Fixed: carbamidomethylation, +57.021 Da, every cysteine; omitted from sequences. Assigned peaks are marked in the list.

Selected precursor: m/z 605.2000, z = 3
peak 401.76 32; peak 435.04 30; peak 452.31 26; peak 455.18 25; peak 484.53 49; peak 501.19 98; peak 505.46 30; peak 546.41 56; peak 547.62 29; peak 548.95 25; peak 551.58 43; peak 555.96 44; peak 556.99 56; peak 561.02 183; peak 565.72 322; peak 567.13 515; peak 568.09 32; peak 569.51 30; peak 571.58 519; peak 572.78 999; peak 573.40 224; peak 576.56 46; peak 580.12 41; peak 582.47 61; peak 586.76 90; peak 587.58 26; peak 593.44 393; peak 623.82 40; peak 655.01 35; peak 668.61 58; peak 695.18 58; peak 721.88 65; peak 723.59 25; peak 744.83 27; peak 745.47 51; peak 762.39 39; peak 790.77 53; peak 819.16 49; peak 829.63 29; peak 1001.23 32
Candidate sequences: none found

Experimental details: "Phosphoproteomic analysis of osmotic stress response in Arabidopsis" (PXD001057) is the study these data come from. Organism of origin: Arabidopsis thaliana. The study identifies Arabidopsis proteins whose phosphorylation changes quickly after hyperosmotic stress (5 min of 0.3 M mannitol). Discovery runs used reciprocal 15N metabolic labeling, each run mixing a treated and a control sample. SCX fractions of the soluble fraction were TiO2-enriched and analysed on an LTQ Orbitrap; targeted SRM validation was done separately. Instrument | LTQ Orbitrap. Fragment m/z values are accurate only to about 0.5.